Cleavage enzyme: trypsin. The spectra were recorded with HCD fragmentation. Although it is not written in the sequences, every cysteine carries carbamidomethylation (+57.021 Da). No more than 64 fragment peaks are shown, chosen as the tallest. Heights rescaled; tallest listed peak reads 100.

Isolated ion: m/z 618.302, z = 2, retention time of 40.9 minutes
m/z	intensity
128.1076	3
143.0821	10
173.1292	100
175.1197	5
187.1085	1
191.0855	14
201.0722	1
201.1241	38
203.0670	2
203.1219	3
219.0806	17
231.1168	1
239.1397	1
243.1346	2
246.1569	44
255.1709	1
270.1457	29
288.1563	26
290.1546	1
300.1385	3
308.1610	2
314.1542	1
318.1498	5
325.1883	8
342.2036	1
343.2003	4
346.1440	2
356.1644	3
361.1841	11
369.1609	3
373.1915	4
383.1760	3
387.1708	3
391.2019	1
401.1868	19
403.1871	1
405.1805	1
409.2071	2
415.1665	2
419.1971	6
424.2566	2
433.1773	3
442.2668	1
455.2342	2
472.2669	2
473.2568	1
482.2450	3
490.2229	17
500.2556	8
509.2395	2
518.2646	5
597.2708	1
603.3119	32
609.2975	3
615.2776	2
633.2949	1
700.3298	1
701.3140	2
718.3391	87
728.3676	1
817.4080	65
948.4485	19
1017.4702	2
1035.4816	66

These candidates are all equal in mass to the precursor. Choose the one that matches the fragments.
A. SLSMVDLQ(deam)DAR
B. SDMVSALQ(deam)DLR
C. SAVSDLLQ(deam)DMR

A, that is, SLSMVDLQ(deam)DAR.

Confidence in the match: 0.99
Explained peaks: 175.12 y1 +R | 246.16 y2 +A | 361.18 y3 +D | 490.22 y4 +Q(deam) | 603.31 y5 +L | 718.34 y6 +D | 817.41 y7 +V | 409.21 y7 2+ | 948.45 y8 +M | 1035.48 y9 +S | 201.12 b2 +SL | 288.16 b3 +S | 419.20 b4 +M | 518.26 b5 +V | 633.29 b6 +D | 700.33 y6-H2O | 701.31 y6-NH3 | 1017.47 y9-H2O | 509.24 y9-H2O 2+ | 270.15 b3-H2O | 401.19 b4-H2O | 500.26 b5-H2O | 615.28 b6-H2O | 728.37 b7-H2O | 173.13 a2 | 391.20 a4 | 609.30 prec-H2O 2+ | 191.09 int. SM-CO | 203.12 int. MV-CO | 219.08 int. SM | 231.12 int. MV | 243.13 int. LQ(deam) | 300.14 int. SMV-H2O | 318.15 int. SMV | 346.14 int. MVD | 433.18 int. SMVD